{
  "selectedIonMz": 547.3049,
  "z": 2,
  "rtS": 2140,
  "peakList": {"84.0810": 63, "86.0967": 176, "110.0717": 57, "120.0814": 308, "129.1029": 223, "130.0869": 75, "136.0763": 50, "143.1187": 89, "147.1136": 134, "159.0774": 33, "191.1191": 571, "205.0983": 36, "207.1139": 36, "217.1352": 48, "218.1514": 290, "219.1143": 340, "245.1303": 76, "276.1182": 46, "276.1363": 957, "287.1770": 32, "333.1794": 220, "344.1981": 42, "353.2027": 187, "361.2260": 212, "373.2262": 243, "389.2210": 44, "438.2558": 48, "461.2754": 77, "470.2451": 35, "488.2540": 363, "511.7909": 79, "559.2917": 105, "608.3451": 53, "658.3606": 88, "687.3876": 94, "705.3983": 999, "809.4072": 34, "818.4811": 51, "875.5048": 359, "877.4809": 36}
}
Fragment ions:
- 147.1136: y(1)
- 218.1514: y(2)
- 333.1794: y(3)
- 461.2754: y(4)
- 608.3451: y(5)
- 705.3983: y(6)
- 353.2027: y(6)++
- 818.4811: y(7)
- 875.5048: y(8)
- 438.2558: y(8)++
- 511.7909: y(9)++
- 219.1143: b(2)
- 276.1363: b(3)
- 389.2210: b(4)
- 129.1029: y(1)-H2O
- 130.0869: y(1)-NH3
- 191.1191: a(2)
- 361.2260: a(4)
- 205.0983: internal FG
- 217.1352: internal PF-CO
- 245.1303: internal PF
- 373.2262: internal PFK
- 488.2540: internal PFKN(deam)
- 559.2917: internal PFKN(deam)A
- 84.0810: Imm-K-NH3
- 86.0967: Imm-L/I
- 120.0814: Imm-F
Candidate peptides:
  AFGLPFKN(deam)AK [99%]
PTMs: deamidation on N8
Molecular formula: C53H80N12O13
Monoisotopic mass: 1092.5968 Da
Precursor mass error: -1.4 ppm
Bonds covered: 9 of 9
Source protein: Large ribosomal subunit protein uL5 (rplE, A0A0H5B2S4)
Residues: 173-182
Organism: Prevotella intermedia
Observed mass: 1092.595 Da
Residues whose order the peaks leave open: none

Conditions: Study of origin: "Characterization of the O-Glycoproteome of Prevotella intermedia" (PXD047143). The sample was obtained from Prevotella intermedia ATCC 25611 = DSM 20706. The sample: strain: ATCC 25611. Digestion of the proteins employed trypsin. The experiment used Orbitrap Fusion Lumos as its mass spectrometer.